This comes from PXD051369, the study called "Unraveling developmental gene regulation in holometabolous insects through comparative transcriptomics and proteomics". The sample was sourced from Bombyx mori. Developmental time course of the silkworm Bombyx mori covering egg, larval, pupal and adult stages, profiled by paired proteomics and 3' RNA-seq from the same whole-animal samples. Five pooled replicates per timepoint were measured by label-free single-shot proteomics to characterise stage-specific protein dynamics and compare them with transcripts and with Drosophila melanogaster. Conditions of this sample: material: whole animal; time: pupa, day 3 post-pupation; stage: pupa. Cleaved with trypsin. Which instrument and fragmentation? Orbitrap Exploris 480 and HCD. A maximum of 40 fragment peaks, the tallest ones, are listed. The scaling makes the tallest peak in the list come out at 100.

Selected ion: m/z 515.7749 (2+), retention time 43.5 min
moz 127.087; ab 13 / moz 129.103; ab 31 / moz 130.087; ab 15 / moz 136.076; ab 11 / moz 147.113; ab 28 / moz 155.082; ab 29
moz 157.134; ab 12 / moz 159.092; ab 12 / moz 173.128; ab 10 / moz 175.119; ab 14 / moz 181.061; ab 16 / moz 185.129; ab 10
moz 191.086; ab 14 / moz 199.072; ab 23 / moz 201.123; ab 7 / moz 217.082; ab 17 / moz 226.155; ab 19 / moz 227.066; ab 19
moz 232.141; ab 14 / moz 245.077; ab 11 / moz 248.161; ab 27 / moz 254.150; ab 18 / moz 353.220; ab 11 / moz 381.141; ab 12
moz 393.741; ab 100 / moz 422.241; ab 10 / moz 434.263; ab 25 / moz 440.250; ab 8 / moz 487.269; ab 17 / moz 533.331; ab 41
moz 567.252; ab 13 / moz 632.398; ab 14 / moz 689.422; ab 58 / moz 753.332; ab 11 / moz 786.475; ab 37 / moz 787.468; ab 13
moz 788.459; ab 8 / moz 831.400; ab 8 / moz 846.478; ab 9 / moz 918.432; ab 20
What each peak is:
- y1 +K, 147.113
- y2 +T, 248.161
- y4 +SV, 434.263
- y5 +V, 533.331
- y6 +V, 632.398
- y7 +G, 689.422
- y8 +P, 786.475
- y8 2+, 393.741
- b2 +ED, 245.077
- y1-H2O, 129.103
- y1-NH3, 130.087
- b2-H2O, 227.066
- b4-H2O, 381.141
- a2, 217.082
- int PG-CO, 127.087
- int PG, 155.082
- int VT-CO, 173.128
- int VT, 201.123
- int PGV, 254.150
- int PGVV, 353.220
- int PGVVS, 440.250
Shortlist:
- EDPGVVSVTK - 0.99
Modifications: none
Formula: C44H75N11O17
Theoretical neutral mass: 1029.5342 Da
Precursor error: +1.0 ppm
Matched intensity: 67%
Backbone bonds with an ion: 7 of 9
Protein's organism: Bombyx mori